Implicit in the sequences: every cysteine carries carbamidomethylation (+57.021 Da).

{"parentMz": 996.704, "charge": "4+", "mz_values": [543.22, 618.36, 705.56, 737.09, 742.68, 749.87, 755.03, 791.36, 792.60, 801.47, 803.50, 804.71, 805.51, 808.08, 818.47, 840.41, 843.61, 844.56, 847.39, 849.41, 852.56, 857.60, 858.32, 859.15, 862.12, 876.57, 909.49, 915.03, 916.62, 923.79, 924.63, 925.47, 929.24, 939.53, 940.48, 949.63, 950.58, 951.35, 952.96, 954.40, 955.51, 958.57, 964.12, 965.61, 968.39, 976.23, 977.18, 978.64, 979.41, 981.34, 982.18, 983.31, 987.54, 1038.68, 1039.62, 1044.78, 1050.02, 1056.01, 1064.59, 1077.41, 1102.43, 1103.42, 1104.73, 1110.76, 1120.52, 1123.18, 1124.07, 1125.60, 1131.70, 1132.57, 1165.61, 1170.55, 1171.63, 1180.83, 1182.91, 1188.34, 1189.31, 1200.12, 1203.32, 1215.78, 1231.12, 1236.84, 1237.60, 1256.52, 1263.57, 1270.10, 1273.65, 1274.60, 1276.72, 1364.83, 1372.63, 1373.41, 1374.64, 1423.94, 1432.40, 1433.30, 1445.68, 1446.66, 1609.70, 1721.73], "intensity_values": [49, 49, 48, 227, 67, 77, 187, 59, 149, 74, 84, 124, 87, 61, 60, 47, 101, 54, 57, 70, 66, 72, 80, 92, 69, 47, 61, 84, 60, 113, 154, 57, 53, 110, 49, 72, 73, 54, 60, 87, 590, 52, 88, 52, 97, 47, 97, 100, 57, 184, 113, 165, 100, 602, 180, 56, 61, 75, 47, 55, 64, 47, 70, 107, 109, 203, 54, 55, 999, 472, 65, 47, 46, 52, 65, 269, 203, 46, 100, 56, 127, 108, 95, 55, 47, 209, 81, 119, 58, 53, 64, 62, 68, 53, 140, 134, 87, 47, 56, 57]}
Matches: {"FQYSEYGGSTPDLYIWNDMNEPSVFNGPEITFHK isolated at M+1": 0.40, "FQYSEYGGSTPDLYIWN(+0.98)DMNEPSVFNGPEITFHK": 0.30, "FQYSEYGGSTPDLYIWNDMN(+0.98)EPSVFNGPEITFHK": 0.20, "none of these": 0.10}
Neutral mass: 3982.787 Da (M+1 peak)
Peak labels (top candidate): y13 2+ 737.09, y17 2+ 981.34, y18 2+ 1038.68, y19 2+ 1131.70, y19 3+ 755.03, y20 2+ 1188.34, y24 2+ 1432.40, y24 3+ 955.51, y32 3+ 1236.84, b6 818.47, b10 1120.52, b13 1445.68, b15 1721.73, b10-H2O 1102.43, b7-NH3 or y15 2+ 858.32, b13 isotope 1446.66

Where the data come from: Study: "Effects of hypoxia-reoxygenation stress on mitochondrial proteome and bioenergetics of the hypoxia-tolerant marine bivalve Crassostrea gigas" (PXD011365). The biological source of the sample is Magallana gigas. Experimental condition: material: gill mitochondria; extract: phosphoprotein-enriched mitochondrial proteins. Digestion of the proteins employed trypsin. Low-resolution MS/MS; allow 0.5 m/z on fragment masses.